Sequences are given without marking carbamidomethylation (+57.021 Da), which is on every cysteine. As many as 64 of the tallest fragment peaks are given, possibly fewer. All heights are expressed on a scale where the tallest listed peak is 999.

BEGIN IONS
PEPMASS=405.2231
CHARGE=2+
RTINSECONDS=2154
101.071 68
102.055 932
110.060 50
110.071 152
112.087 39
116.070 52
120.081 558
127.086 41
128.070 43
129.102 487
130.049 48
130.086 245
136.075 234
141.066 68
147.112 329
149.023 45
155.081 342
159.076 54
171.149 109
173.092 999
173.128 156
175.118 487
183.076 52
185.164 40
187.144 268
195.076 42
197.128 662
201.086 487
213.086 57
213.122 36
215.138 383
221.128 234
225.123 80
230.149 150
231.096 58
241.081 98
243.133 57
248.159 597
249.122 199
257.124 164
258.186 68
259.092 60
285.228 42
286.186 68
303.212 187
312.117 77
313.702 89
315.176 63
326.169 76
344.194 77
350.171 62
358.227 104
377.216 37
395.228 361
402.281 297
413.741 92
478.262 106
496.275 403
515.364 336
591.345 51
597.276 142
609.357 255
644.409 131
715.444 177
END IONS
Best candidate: AEITFTK (confidence 99%)
Modified residues: none | Molecular formula: C37H60N8O12 | Calculated mass: 808.4331 Da | Error: -1.8 ppm | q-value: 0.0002 | Protein: PilZ domain-containing protein (HMPREF9195_01246, A0AA87NM36) | Position in protein: 19-25 | Measured neutral mass: 808.432 Da | Order not fixed by the main ion series: A1-E2
Peak assignments: 102.055 immonium E, 120.081 immonium F, 129.102 y1-H2O, 130.086 y1-NH3, 147.112 y1, 173.092 a2, 183.076 b2-H2O, 201.086 b2, 230.149 y2-H2O, 248.159 y2, 350.171 int. TFT, 377.216 y3-H2O, 395.228 y3, 478.262 y4-H2O, 496.275 y4, 591.345 y5-H2O, 609.357 y5
Probable co-eluting peptide: ELEEAELVKR [z=3] - 175.118 y1, 243.133 b2, 303.212 y2, 402.281 y3, 515.364 y4, 644.409 y5, 715.444 y6

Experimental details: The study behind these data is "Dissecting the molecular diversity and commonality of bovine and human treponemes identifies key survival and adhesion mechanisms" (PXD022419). The sample: material: cell pellet. Proteins were subjected to digestion with trypsin. The mass spectrometer was Q Exactive.